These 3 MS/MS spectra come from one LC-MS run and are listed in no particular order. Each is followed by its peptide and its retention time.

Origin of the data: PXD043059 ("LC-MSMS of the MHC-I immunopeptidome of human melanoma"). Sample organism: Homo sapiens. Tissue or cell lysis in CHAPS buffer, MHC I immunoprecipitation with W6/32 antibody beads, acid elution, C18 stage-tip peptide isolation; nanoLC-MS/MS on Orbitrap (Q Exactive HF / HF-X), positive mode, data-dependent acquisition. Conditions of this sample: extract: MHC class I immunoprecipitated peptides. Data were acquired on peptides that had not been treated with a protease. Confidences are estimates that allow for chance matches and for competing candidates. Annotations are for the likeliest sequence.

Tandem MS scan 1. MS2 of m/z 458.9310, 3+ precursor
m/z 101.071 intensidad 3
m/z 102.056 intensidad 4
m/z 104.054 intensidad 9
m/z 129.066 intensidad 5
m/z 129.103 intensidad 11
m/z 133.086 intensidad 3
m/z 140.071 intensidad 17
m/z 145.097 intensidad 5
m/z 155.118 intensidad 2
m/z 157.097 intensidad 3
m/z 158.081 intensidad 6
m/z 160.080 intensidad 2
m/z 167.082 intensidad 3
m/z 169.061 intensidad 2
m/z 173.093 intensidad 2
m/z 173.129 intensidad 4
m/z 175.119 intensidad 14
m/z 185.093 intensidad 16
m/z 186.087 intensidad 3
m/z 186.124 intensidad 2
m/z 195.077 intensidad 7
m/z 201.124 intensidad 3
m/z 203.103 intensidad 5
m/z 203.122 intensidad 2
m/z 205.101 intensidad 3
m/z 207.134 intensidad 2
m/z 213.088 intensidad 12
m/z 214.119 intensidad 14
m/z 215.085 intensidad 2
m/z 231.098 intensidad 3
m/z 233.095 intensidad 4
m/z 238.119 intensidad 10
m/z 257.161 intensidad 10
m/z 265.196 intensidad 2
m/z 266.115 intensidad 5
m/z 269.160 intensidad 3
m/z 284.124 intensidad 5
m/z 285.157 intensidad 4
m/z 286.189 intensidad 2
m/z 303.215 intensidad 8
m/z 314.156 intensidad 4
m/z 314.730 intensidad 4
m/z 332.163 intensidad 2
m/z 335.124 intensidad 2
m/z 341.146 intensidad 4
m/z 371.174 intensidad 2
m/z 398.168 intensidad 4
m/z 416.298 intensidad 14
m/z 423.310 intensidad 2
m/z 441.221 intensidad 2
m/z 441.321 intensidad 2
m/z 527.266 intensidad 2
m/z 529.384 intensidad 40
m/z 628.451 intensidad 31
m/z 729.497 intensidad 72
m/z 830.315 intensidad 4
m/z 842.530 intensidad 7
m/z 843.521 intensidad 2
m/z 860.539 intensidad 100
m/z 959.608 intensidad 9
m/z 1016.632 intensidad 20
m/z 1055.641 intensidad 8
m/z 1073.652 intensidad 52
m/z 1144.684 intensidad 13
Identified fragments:
internal AG-CO 101.071
a1 102.056
immonium M 104.054
internal AG 129.066
internal GV-CO 129.103
internal TA-CO 145.097
internal GV 157.097
internal TA 173.093
internal TV-CO 173.129
y1 175.119
internal AGG 186.087
internal TV 201.124
a2 203.103
internal MT-CO 205.101
b2-H2O 213.088
internal GGV 214.119
internal MT-H2O 215.085
b2 231.098
internal MT 233.095
y4++ 265.196
b3-H2O 284.124
internal AGGV 285.157
y2-NH3 286.189
y2 303.215
internal VMT-H2O 314.156
y5++ 314.730
internal VMT 332.163
b4-H2O 341.146
b5-H2O 398.168
y3 416.298
y4 529.384
y5 628.451
y6 729.497
y7-H2O 842.530
y7-NH3 843.521
y7 860.539
y8 959.608
y9 1016.632
y10-H2O 1055.641
y10 1073.652
y11 1144.684
Suggested sequence: ETAGGVMTVLIKR (confidence 99%)
tR = 66.1 min

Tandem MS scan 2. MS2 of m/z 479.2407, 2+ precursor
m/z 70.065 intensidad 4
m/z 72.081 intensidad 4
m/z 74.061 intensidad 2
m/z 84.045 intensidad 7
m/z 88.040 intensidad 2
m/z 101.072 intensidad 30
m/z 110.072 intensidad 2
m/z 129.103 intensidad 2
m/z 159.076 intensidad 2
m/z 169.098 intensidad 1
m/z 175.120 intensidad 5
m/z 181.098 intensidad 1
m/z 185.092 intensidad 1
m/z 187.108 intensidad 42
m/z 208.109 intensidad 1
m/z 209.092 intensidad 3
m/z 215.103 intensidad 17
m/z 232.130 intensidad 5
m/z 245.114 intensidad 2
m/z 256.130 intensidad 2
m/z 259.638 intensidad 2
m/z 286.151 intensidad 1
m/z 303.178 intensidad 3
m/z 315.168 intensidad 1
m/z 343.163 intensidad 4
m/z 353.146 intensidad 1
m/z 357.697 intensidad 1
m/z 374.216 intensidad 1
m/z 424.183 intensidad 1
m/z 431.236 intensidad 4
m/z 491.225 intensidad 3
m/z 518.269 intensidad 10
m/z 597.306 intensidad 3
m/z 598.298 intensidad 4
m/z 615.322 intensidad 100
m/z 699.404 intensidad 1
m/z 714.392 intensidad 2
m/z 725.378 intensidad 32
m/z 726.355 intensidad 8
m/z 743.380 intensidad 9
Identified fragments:
immonium P 70.065
immonium V 72.081
immonium Q-NH3 84.045
a1 88.040
immonium Q 101.072
y1 175.120
internal PS 185.092
a2 187.108
b2 215.103
y5++ 259.638
y2-NH3 286.151
y2 303.178
a3 315.168
b3 343.163
y3 374.216
y4 431.236
y5 518.269
y6-H2O 597.306
y6-NH3 598.298
y6 615.322
y7-NH3 726.355
y7 743.380
Suggested sequence: DVQPSGAQR (confidence 99%)
tR = 17.8 min

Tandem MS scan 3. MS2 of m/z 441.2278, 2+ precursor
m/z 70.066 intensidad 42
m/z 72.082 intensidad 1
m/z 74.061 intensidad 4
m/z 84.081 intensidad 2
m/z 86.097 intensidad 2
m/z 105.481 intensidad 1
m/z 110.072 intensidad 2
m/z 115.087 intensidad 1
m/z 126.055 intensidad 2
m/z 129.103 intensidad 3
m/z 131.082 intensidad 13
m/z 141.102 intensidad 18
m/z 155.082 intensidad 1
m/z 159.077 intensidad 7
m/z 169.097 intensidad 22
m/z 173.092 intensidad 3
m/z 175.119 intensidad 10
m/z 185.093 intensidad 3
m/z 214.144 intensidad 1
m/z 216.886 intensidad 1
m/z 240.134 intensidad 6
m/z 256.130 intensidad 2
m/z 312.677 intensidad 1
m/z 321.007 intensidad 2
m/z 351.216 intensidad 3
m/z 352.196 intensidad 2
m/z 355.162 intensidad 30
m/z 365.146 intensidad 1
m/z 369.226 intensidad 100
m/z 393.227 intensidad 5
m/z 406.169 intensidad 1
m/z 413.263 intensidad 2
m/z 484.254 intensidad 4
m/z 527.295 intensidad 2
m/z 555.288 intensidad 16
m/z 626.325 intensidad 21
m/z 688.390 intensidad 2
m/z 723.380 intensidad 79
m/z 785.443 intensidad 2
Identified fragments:
immonium P 70.066
a2 131.082
internal AP-CO 141.102
b2 159.077
internal AP 169.097
y1 175.119
internal APA 240.134
b3 256.130
y3-H2O 351.216
y3-NH3 352.196
internal PAAD 355.162
y3 369.226
y4 484.254
y5 555.288
y6 626.325
y7 723.380
Suggested sequence: SAPAADPPR (confidence 99%)
tR = 23.1 min